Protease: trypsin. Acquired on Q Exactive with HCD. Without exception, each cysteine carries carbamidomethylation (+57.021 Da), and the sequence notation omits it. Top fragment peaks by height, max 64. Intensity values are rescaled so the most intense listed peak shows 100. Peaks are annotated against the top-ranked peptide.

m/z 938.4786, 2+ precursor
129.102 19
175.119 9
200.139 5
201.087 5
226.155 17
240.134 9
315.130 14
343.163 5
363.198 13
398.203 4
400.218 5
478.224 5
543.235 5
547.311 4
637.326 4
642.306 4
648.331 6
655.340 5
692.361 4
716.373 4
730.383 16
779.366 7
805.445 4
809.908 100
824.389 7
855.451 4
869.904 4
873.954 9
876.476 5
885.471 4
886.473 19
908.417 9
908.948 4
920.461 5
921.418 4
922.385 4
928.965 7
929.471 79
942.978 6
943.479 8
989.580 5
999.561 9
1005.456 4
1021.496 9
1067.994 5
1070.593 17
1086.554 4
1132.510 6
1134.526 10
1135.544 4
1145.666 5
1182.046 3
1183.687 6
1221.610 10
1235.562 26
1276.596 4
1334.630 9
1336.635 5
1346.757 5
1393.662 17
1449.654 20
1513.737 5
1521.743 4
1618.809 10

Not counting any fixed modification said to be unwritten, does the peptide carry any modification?
None to report.

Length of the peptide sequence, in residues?
17 residues long.

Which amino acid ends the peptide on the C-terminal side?
R (arginine).

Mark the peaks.
y15 2+ 809.908 | parent-H2O 2+ 929.471 | y13 1393.662 | int KP 226.155 | y3 363.198 | y15 1618.809 | y11 1221.610 | y1 175.119 | y9 1021.496 | y8 908.417 | y16 2+ 873.954 | b2-H2O 240.134 | y7 779.366 | y6 648.331 | b6 655.340 | y4 478.224 | y12 1336.635 | b14 1513.737 | int PKGD 398.203 | y14 1521.743 | b8 855.451 | b6-H2O 637.326

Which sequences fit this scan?
EKPKGDSLLEMAVDTSR (confident, 99%)

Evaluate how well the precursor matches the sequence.
The mass error is +1.0 ppm, as the calculated m/z is 938.4777.

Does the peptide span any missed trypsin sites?
The chain stayed uncut after K4, which makes 1.